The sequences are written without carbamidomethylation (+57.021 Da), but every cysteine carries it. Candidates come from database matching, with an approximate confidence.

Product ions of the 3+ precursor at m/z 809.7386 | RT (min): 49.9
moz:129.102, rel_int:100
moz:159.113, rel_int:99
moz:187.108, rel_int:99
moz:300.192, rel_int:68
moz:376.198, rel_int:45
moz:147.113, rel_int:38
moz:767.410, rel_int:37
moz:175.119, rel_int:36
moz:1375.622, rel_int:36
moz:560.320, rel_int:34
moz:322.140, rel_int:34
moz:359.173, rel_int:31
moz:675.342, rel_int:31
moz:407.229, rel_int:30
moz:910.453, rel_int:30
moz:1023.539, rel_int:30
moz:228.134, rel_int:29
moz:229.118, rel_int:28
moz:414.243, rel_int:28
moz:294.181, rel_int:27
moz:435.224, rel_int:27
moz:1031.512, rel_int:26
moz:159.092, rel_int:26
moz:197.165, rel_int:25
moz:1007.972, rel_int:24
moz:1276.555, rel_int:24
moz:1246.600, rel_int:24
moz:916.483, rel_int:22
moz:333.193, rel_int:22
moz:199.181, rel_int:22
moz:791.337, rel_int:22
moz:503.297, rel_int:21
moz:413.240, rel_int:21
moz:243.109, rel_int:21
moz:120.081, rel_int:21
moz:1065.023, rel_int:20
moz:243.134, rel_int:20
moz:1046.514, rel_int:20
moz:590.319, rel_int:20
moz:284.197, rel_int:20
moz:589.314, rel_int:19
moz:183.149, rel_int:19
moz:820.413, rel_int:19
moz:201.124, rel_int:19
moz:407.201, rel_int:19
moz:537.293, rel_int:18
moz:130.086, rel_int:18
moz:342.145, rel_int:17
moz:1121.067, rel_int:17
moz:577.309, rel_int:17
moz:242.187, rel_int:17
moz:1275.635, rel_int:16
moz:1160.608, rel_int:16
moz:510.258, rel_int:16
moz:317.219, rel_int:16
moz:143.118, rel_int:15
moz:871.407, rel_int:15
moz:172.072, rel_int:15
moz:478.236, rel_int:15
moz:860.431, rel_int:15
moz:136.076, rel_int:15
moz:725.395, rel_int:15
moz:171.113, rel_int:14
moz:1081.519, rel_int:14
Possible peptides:
1. SVLLNCTHQDVHLGETLSEFK [confident, 99%]
Modified residues: only the fixed ones
Molecular formula: C105H167N29O35S
Theoretical neutral mass: 2426.1900 Da
Mass error: +1.6 ppm
Share of listed intensity explained: 36%
Bonds covered: 10 of 20
Protein match: Ubiquitin carboxyl-terminal hydrolase isozyme L5 (UCHL5, Q9Y5K5)
Protein positions: 95-115
Species: Homo sapiens
Measured neutral mass: 2426.194 Da
Order not fixed by the main ion series: S1-V2, N5-T7, H8-V11, G14-L17, S18-E19
Peak identities: {"imm. F": 120.08, "y1-H2O": 129.10, "y1-NH3": 130.09, "y1": 147.11, "a2": 159.11, "b2": 187.11, "y2": 294.18, "b3": 300.19, "y4": 510.26, "y14^2+": 820.41, "y8": 910.45, "y17^2+": 1007.97, "y9": 1023.54, "y19^2+": 1121.07, "y10": 1160.61}

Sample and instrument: Sample organism: Homo sapiens. Recorded for this sample: clinical group: histologically normal; time: adult; material: monocytes; extract: basic reversed-phase peptide fractionation; method: basic reversed-phase fractionation, LTQ Orbitrap Elite; fraction: 13. The data were collected using HCD fragmentation.